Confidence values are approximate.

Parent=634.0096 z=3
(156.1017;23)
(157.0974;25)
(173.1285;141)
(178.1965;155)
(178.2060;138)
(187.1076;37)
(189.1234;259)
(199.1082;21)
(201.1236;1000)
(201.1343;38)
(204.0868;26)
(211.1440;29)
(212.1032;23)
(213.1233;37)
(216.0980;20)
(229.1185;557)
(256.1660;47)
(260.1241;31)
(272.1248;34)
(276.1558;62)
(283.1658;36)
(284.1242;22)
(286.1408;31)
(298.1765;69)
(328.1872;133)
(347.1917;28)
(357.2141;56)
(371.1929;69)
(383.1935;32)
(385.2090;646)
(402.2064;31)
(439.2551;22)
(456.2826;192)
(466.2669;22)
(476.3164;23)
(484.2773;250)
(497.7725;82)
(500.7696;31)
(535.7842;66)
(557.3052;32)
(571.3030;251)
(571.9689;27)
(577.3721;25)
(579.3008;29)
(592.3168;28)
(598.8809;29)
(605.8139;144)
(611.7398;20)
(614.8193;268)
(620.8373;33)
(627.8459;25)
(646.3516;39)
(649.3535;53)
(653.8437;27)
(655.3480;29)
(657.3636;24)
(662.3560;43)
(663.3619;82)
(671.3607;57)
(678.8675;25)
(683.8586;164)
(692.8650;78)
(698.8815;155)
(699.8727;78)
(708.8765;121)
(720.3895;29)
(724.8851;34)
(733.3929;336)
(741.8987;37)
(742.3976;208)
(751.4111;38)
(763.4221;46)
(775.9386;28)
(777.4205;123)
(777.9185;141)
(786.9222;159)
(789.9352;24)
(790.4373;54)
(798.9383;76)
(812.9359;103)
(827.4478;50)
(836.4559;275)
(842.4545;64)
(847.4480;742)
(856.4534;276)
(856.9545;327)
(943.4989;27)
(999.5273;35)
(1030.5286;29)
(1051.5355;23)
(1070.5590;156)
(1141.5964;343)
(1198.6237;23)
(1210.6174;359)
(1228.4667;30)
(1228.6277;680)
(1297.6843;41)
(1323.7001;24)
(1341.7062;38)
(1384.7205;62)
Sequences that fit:
1. DIVGVPTSKRTAEQAASLG [very likely]
Molecular formula: C80H138N24O29
Mass error: +0.4 ppm
Matched intensity: 54%
Residues the ladder does not order: D1-I2, P6-Q14, L18-G19
Assigned peaks: 157.10 VG internal, 189.12 y2, 199.11 PT internal, 201.12 a2, 229.12 b2, 256.17 VGV internal, 276.16 y3, 286.14 PTS internal, 298.18 VPT internal, 328.19 b3, 347.19 y4, 357.21 a4, 385.21 b4, 456.28 a5, 466.27 b5-H2O, 484.28 b5, 557.31 y11-H2O++, 699.87 y14-H2O++, 708.88 y14++, 733.39 b14-NH3++, 741.90 b14++, 777.42 b15++, 777.92 y16-H2O++, 786.92 y16++, 812.94 b16++, 827.45 y17-H2O++, 836.46 y17++, 847.45 b17-H2O++, 856.45 b17++, 856.95 b17++ isotope

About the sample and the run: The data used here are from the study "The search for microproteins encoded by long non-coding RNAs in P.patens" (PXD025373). Organism of origin: Physcomitrium patens. Sample conditions: material: gametophore; extract: endogenous peptides. Digestion protocol: none (no protease). For these measurements the instrument was Q Exactive HF and fragmentation was done by HCD.